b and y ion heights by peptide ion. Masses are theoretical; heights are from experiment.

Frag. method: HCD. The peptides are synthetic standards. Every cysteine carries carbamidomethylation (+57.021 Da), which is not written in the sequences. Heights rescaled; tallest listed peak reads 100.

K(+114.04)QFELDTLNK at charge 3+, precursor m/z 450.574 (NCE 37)
mz = 147.113 i = 26.00 ann = y(1) / mz = 261.156 i = 100.00 ann = y(2) / mz = 371.204 i = 41.99 ann = b(2) / mz = 374.240 i = 37.01 ann = y(3) / mz = 475.287 i = 48.00 ann = y(4) / mz = 518.272 i = 52.00 ann = b(3) / mz = 554.288 i = 2.00 ann = y(9)++ / mz = 590.314 i = 62.99 ann = y(5) / mz = 602.304 i = 2.00 ann = b(9)++ / mz = 647.315 i = 29.00 ann = b(4)
mz = 703.398 i = 26.00 ann = y(6) / mz = 760.399 i = 2.00 ann = b(5) / mz = 832.441 i = 8.00 ann = y(7) / mz = 979.509 i = 2.00 ann = y(8)

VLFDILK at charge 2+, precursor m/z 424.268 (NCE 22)
mz = 147.113 i = 2.00 ann = y(1) / mz = 213.160 i = 27.00 ann = b(2) / mz = 260.197 i = 3.00 ann = y(2) / mz = 373.281 i = 3.00 ann = y(3) / mz = 374.734 i = 3.00 ann = y(6)++ / mz = 488.308 i = 5.00 ann = y(4) / mz = 635.376 i = 100.00 ann = y(5) / mz = 748.460 i = 28.00 ann = y(6)

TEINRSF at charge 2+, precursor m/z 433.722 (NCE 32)
mz = 166.086 i = 3.00 ann = y(1) / mz = 231.098 i = 29.00 ann = b(2) / mz = 253.118 i = 2.00 ann = y(2) / mz = 409.219 i = 5.00 ann = y(3) / mz = 523.262 i = 38.99 ann = y(4) / mz = 636.346 i = 100.00 ann = y(5) / mz = 765.389 i = 20.00 ann = y(6)

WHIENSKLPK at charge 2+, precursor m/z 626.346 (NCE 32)
mz = 147.113 i = 14.00 ann = y(1) / mz = 244.166 i = 100.00 ann = y(2) / mz = 324.146 i = 87.01 ann = b(2) / mz = 357.250 i = 12.00 ann = y(3) / mz = 437.230 i = 22.00 ann = b(3) / mz = 504.767 i = 2.00 ann = b(8)++ / mz = 533.306 i = 52.00 ann = y(9)++ / mz = 553.293 i = 3.00 ann = b(9)++ / mz = 566.272 i = 6.00 ann = b(4) / mz = 680.315 i = 4.00 ann = b(5)
mz = 686.420 i = 10.00 ann = y(6) / mz = 767.347 i = 8.00 ann = b(6) / mz = 815.462 i = 27.00 ann = y(7) / mz = 895.442 i = 11.00 ann = b(7) / mz = 928.546 i = 54.98 ann = y(8) / mz = 1008.526 i = 17.00 ann = b(8) / mz = 1065.605 i = 3.00 ann = y(9)

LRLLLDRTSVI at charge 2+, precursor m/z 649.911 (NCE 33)
mz = 132.102 i = 6.00 ann = y(1) / mz = 231.170 i = 4.00 ann = y(2) / mz = 270.192 i = 9.00 ann = b(2) / mz = 383.277 i = 2.00 ann = b(3) / mz = 440.790 i = 9.00 ann = b(7)++ / mz = 491.314 i = 3.00 ann = b(8)++ / mz = 496.361 i = 3.00 ann = b(4) / mz = 534.830 i = 7.00 ann = b(9)++ / mz = 575.351 i = 27.00 ann = y(5) / mz = 584.364 i = 10.00 ann = b(10)++
mz = 593.369 i = 100.00 ann = y(10)++ / mz = 609.445 i = 5.00 ann = b(5) / mz = 690.378 i = 6.00 ann = y(6) / mz = 724.472 i = 24.00 ann = b(6) / mz = 803.462 i = 10.00 ann = y(7) / mz = 916.546 i = 10.00 ann = y(8) / mz = 1029.630 i = 23.00 ann = y(9)

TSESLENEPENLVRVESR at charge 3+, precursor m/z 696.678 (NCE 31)
mz = 175.119 i = 4.00 ann = y(1) / mz = 189.087 i = 22.00 ann = b(2) / mz = 262.151 i = 25.00 ann = y(2) / mz = 318.130 i = 5.00 ann = b(3) / mz = 391.194 i = 1.00 ann = y(3) / mz = 405.162 i = 9.00 ann = b(4) / mz = 486.783 i = 8.00 ann = y(8)++ / mz = 490.262 i = 6.00 ann = y(4) / mz = 518.246 i = 3.00 ann = b(5) / mz = 551.304 i = 2.00 ann = y(9)++
mz = 599.831 i = 79.00 ann = y(10)++ / mz = 664.352 i = 25.00 ann = y(11)++ / mz = 721.373 i = 79.98 ann = y(12)++ / mz = 785.895 i = 100.00 ann = y(13)++ / mz = 842.437 i = 40.99 ann = y(14)++ / mz = 885.953 i = 81.01 ann = y(15)++ / mz = 890.374 i = 1.00 ann = b(8) / mz = 950.474 i = 36.01 ann = y(16)++ / mz = 993.990 i = 8.00 ann = y(17)++

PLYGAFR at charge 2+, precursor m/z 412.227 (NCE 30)
mz = 175.119 i = 8.00 ann = y(1) / mz = 211.144 i = 21.00 ann = b(2) / mz = 393.224 i = 2.00 ann = y(3) / mz = 450.246 i = 26.00 ann = y(4) / mz = 613.309 i = 100.00 ann = y(5) / mz = 726.393 i = 46.00 ann = y(6)

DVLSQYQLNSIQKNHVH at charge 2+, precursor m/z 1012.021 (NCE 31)
mz = 156.077 i = 93.99 ann = y(1) / mz = 215.103 i = 100.00 ann = b(2) / mz = 255.145 i = 42.99 ann = y(2) / mz = 328.187 i = 83.01 ann = b(3) / mz = 392.204 i = 27.00 ann = y(3) / mz = 415.219 i = 32.01 ann = b(4) / mz = 506.247 i = 31.01 ann = y(4) / mz = 538.783 i = 3.00 ann = y(9)++ / mz = 543.277 i = 21.00 ann = b(5) / mz = 634.342 i = 26.00 ann = y(5)
mz = 659.355 i = 8.00 ann = y(11)++ / mz = 706.341 i = 35.01 ann = b(6) / mz = 740.886 i = 24.00 ann = y(12)++ / mz = 762.401 i = 30.00 ann = y(6) / mz = 804.916 i = 15.00 ann = y(13)++ / mz = 834.399 i = 13.00 ann = b(7) / mz = 848.432 i = 48.00 ann = y(14)++ / mz = 875.485 i = 21.00 ann = y(7) / mz = 884.952 i = 50.00 ann = b(15)++ / mz = 904.974 i = 32.01 ann = y(15)++
mz = 934.487 i = 31.01 ann = b(16)++ / mz = 947.483 i = 17.00 ann = b(8) / mz = 954.508 i = 10.00 ann = y(16)++ / mz = 962.517 i = 36.01 ann = y(8) / mz = 1076.560 i = 52.00 ann = y(9) / mz = 1148.558 i = 6.00 ann = b(10) / mz = 1189.644 i = 54.00 ann = y(10) / mz = 1317.702 i = 34.01 ann = y(11) / mz = 1480.766 i = 40.99 ann = y(12) / mz = 1608.824 i = 4.00 ann = y(13)
mz = 1631.839 i = 11.00 ann = b(14) / mz = 1695.856 i = 13.00 ann = y(14) / mz = 1768.898 i = 5.00 ann = b(15)

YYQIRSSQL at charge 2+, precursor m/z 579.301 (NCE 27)
mz = 132.102 i = 8.00 ann = y(1) / mz = 260.160 i = 8.00 ann = y(2) / mz = 327.134 i = 30.00 ann = b(2) / mz = 455.193 i = 21.00 ann = b(3) / mz = 497.769 i = 10.00 ann = y(8)++ / mz = 513.754 i = 17.00 ann = b(8)++ / mz = 590.326 i = 24.00 ann = y(5) / mz = 703.410 i = 40.99 ann = y(6) / mz = 724.378 i = 11.00 ann = b(5) / mz = 831.468 i = 100.00 ann = y(7)
mz = 898.442 i = 16.00 ann = b(7) / mz = 994.532 i = 15.00 ann = y(8) / mz = 1026.500 i = 13.00 ann = b(8)

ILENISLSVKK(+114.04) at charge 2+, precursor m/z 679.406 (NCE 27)
mz = 227.175 i = 36.01 ann = b(2) / mz = 261.156 i = 12.00 ann = y(1) / mz = 356.218 i = 11.00 ann = b(3) / mz = 389.251 i = 21.00 ann = y(2) / mz = 470.261 i = 28.00 ann = b(4) / mz = 488.319 i = 10.00 ann = y(3) / mz = 501.801 i = 1.00 ann = y(8)++ / mz = 566.322 i = 14.00 ann = y(9)++ / mz = 575.351 i = 33.01 ann = y(4) / mz = 583.345 i = 15.00 ann = b(5)
mz = 622.864 i = 9.00 ann = y(10)++ / mz = 670.377 i = 10.00 ann = b(6) / mz = 688.435 i = 20.00 ann = y(5) / mz = 775.467 i = 100.00 ann = y(6) / mz = 783.461 i = 3.00 ann = b(7) / mz = 888.551 i = 20.00 ann = y(7) / mz = 1002.594 i = 31.01 ann = y(8) / mz = 1131.637 i = 49.00 ann = y(9) / mz = 1244.721 i = 6.00 ann = y(10)

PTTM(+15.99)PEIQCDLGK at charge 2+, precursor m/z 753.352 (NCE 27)
mz = 147.113 i = 3.00 ann = y(1) / mz = 199.108 i = 7.00 ann = b(2) / mz = 204.134 i = 12.00 ann = y(2) / mz = 300.155 i = 8.00 ann = b(3) / mz = 317.218 i = 11.00 ann = y(3) / mz = 432.245 i = 3.00 ann = y(4) / mz = 447.191 i = 35.01 ann = b(4) / mz = 530.261 i = 11.00 ann = y(9)++ / mz = 592.276 i = 8.00 ann = y(5) / mz = 603.778 i = 7.00 ann = y(10)++
mz = 654.302 i = 11.00 ann = y(11)++ / mz = 673.286 i = 4.00 ann = b(6) / mz = 704.826 i = 4.00 ann = y(12)++ / mz = 720.334 i = 11.00 ann = y(6) / mz = 786.370 i = 7.00 ann = b(7) / mz = 833.419 i = 7.00 ann = y(7) / mz = 914.429 i = 4.00 ann = b(8) / mz = 962.461 i = 2.00 ann = y(8) / mz = 1059.514 i = 100.00 ann = y(9) / mz = 1189.486 i = 8.00 ann = b(10)
mz = 1206.549 i = 9.00 ann = y(10) / mz = 1302.570 i = 4.00 ann = b(11) / mz = 1307.597 i = 9.00 ann = y(11) / mz = 1408.645 i = 3.00 ann = y(12)

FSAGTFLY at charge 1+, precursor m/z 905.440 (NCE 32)
mz = 182.081 i = 22.22 ann = y(1) / mz = 235.108 i = 74.07 ann = b(2) / mz = 295.165 i = 74.07 ann = y(2) / mz = 306.145 i = 100.00 ann = b(3) / mz = 363.166 i = 37.04 ann = b(4) / mz = 442.234 i = 18.52 ann = y(3) / mz = 464.214 i = 88.87 ann = b(5) / mz = 611.282 i = 40.75 ann = b(6) / mz = 724.366 i = 25.93 ann = b(7)

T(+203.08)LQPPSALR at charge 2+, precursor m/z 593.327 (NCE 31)
mz = 175.119 i = 6.00 ann = y(1) / mz = 272.166 i = 11.00 ann = y(5)++ / mz = 320.692 i = 18.01 ann = y(6)++ / mz = 384.722 i = 1.00 ann = y(7)++ / mz = 446.272 i = 2.00 ann = y(4) / mz = 543.325 i = 15.00 ann = y(5) / mz = 640.378 i = 100.00 ann = y(6) / mz = 768.436 i = 22.00 ann = y(7)